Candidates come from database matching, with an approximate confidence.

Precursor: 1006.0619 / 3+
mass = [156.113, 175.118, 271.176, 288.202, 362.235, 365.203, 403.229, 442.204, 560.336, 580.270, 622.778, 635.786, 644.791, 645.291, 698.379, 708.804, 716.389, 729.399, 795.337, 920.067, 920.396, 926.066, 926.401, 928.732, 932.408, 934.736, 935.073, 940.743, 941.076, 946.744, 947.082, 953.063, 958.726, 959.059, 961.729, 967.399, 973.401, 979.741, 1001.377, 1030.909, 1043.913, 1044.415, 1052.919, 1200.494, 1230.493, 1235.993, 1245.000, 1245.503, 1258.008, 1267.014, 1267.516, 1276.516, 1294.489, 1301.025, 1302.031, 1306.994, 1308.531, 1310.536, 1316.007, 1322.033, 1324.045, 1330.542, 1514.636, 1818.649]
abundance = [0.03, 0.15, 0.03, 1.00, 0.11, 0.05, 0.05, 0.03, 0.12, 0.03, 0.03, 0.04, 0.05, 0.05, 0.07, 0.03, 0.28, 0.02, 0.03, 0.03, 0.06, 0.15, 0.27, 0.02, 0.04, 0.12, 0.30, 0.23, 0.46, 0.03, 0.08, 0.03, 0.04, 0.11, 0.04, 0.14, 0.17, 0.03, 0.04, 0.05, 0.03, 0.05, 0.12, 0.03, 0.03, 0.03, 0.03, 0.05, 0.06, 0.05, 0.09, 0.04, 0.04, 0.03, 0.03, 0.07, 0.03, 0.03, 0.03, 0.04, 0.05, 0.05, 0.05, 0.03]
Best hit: [+304.2071]-GPTSS[+79.9663]PC[+57.0215]EEEGDEGEEDRTS[+79.9663]DLR (45%) / [+304.2071]-GPTSS[+79.9663]PC[+57.0215]EEEGDEGEEDRT[+79.9663]SDLR (40%) / [+304.2071]-GPTS[+79.9663]SPC[+57.0215]EEEGDEGEEDRTS[+79.9663]DLR (5%)
Protein match: Zinc finger CCCH domain-containing protein 18 (ZC3H18, Q86VM9); Position in protein: 91-113; Species: Homo sapiens
Peak assignments under the best match: 175.118 (y1), 271.176 (y2-17), 288.202 (y2), 362.235 (b1), 365.203 (y6-98^2), 403.229 (y3), 560.336 (b3), 580.270 (y10-98^2), 644.791 (y11-98^2), 645.291 (y11-98^2 iso1), 716.389 (b5-98), 729.399 (y6-98), 795.337 (y14-98^2), 973.401 (precursor-98^3), 1052.919 (y18-98^2), 1200.494 (b8), 1316.007 (b21-98^2)

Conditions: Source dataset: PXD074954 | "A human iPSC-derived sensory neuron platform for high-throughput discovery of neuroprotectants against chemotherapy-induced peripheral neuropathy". Sample species: Homo sapiens. Recorded for this sample: run type: fraction series; extract: Fe-NTA phosphopeptide enrichment; fraction: 5. Enzyme used for proteolysis: trypsin. Note that the data were acquired on Orbitrap Ascend with HCD fragmentation.